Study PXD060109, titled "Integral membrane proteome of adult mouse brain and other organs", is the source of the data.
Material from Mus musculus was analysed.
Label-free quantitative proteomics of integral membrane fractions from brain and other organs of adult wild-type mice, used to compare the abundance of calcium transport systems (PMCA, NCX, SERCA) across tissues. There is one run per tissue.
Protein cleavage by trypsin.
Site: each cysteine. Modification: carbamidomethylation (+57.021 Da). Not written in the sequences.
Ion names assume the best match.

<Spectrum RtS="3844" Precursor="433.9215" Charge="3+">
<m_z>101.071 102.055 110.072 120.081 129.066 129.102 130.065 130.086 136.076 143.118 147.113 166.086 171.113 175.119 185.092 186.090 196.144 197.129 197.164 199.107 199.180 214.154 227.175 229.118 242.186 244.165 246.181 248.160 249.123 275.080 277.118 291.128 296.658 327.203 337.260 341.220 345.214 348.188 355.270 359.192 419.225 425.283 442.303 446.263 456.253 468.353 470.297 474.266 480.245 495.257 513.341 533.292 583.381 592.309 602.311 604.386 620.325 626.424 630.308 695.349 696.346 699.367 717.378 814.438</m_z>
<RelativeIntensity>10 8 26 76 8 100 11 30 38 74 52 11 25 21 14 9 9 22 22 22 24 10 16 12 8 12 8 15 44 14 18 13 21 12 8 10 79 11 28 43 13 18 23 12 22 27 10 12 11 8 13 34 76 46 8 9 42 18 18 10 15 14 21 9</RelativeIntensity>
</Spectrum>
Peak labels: 129.102 y1-H2O+ | 345.214 y3+ | 583.381 b5+ | 147.113 y1+ | 359.192 y7++ | 620.325 y6+ | 533.292 y5+ | 130.086 y1-NH3+ | 355.270 b3+ | 468.353 b4+ | 717.378 y7+ | 248.160 y2+ | 699.367 y7-H2O+ | 446.263 y4+ | 327.203 y3-H2O+ | 337.260 b3-H2O+ | 242.186 b2+ | 602.311 y6-H2O+
Match: KLLLDPSSTPTK [confident, 99%]
Modifications: none | Theoretical neutral mass: 1298.7446 Da | Error: -1.5 ppm | Explained intensity: 41% | Bonds covered: 10 of 11 | Protein match: Ragulator complex protein LAMTOR1 (Lamtor1, Q9CQ22) | Protein positions: 20-31 | Taxon: Mus musculus | Observed mass: 1298.743 Da